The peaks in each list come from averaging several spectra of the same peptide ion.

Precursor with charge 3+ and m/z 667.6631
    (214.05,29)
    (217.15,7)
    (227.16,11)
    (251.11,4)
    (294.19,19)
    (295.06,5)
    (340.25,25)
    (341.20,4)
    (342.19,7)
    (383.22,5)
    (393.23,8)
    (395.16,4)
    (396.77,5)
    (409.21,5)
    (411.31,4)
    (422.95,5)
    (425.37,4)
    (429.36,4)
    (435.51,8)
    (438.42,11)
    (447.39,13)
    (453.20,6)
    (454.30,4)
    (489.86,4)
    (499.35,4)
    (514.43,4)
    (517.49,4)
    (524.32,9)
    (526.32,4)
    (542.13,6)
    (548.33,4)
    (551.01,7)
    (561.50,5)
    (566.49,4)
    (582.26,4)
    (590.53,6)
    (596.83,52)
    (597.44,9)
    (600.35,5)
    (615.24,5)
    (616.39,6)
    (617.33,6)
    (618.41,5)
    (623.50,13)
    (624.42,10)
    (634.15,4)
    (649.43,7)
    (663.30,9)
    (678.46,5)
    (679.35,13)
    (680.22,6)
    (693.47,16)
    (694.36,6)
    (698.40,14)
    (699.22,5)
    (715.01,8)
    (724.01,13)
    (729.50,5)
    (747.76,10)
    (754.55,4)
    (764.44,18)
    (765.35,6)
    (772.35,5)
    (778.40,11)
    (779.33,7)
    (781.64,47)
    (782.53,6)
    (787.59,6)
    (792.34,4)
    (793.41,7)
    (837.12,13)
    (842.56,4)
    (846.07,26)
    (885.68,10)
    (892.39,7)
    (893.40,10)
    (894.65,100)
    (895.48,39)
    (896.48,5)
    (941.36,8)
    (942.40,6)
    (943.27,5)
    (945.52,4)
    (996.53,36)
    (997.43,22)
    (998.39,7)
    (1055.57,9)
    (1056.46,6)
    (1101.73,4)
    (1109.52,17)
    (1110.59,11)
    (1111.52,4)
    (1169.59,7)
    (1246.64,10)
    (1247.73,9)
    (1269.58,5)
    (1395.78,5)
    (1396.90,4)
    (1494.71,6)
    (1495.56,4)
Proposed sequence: VNPEN(deam)SIHLTMAGNEVFK
Est. probability: 99%
Formula: C87H137N23O29S
Monoisotopic mass: 1999.9673 Da
Bond coverage: 12 of 17
Protein: Beta-ketoacyl-[acyl-carrier-protein] synthase III (fabH, P0A6R0)
Peak identities:
b(2)	214.05
y(2)	294.19
y(3)	393.23
y(16)(3+)	596.83
y(6)	693.47
y(6) M+1	694.36
y(13)(2+)	724.01
y(7)	764.44
y(7) M+1	765.35
y(14)(2+)	781.64
y(15)-H2O(2+)	837.12
y(15)(2+)	846.07
y(16)-H2O(2+)	885.68
b(8)	892.39
y(16)(2+)	894.65
y(8)	895.48
y(8) M+1	896.48
y(9)	996.53
y(9) M+1	997.43
y(10)	1109.52
y(10) M+1	1110.59
y(11)	1246.64
y(11) M+1	1247.73

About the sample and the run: Sample from Escherichia coli. Dissociation method: HCD. Fragment tolerance: 0.5 m/z.